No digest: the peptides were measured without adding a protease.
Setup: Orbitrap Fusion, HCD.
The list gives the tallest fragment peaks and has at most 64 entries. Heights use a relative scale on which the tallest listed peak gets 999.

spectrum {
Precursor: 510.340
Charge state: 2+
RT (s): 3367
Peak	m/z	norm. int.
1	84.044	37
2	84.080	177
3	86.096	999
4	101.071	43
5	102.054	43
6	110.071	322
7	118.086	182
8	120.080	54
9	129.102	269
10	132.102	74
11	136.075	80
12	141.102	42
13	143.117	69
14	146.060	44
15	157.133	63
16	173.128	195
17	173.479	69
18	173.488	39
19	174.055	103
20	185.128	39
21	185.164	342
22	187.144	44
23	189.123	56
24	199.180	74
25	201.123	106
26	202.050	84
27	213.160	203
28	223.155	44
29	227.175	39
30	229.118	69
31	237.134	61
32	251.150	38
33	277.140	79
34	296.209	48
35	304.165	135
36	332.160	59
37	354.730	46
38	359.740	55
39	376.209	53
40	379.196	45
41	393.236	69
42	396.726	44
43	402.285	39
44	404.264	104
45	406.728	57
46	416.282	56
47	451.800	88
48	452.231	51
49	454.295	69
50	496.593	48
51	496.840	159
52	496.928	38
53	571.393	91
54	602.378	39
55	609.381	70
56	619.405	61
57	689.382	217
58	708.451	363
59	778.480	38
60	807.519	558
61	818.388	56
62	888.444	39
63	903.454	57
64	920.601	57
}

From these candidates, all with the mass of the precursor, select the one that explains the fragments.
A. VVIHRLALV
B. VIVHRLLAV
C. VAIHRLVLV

Choice B, VIVHRLLAV. Matched ions (b and y): 7 for A, 12 for B and 3 for C.

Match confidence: 99%
Matched peaks:
86.096: imm(L/I)
110.071: imm(H)
118.086: y1
157.133: int(LA-CO)
185.128: int(LA)
185.164: a2
189.123: y2
199.180: int(LL-CO)
213.160: b2
227.175: int(LL)
237.134: int(VH)
354.730: y6++
359.740: b6++
393.236: int(VHR)
404.264: y7++
416.282: b7++
451.800: b8++
571.393: y5
708.451: y6
807.519: y7
920.601: y8